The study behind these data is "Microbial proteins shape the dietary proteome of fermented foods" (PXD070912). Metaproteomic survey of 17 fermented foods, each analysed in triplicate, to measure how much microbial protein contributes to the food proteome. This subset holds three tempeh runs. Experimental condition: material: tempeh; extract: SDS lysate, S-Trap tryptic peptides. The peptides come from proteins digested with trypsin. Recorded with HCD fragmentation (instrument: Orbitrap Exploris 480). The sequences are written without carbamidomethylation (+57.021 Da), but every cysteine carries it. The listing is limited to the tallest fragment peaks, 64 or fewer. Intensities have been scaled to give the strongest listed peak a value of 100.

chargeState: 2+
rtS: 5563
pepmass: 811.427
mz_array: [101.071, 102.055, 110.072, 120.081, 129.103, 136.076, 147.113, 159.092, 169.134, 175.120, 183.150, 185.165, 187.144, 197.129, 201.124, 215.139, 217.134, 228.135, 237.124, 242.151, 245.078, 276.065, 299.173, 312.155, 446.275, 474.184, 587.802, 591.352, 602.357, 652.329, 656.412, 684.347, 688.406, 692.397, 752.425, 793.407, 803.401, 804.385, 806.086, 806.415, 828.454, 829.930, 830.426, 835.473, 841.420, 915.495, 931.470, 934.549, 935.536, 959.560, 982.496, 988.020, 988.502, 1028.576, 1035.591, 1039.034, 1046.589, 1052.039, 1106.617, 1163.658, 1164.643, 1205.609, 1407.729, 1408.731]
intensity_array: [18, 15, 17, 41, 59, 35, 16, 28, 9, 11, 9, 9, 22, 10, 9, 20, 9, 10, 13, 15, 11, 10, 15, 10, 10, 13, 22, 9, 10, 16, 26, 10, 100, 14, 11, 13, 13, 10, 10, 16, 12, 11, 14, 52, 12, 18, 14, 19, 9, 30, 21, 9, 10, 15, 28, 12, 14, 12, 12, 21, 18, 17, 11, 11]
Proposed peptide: ITDEGATVFPPFSLK (confident)
Theoretical neutral mass: 1620.8399 Da
Intensity explained: 40%
Backbone bonds with an ion: 9 of 14
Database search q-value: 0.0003
Stretches of unproven order: I1-T2, D3-E4, P11-L14
Peak labels: imm(E) at 102.055; imm(F) at 120.081; y1-H2O at 129.103; y1 at 147.113; a2 at 187.144; b2-H2O at 197.129; b2 at 215.139; b3-H2O at 312.155; y5 at 591.352; y6 at 688.406; y7 at 835.473; y8 at 934.549; y9 at 1035.591; y10 at 1106.617; y11 at 1163.658; y13 at 1407.729; y13 isotope at 1408.731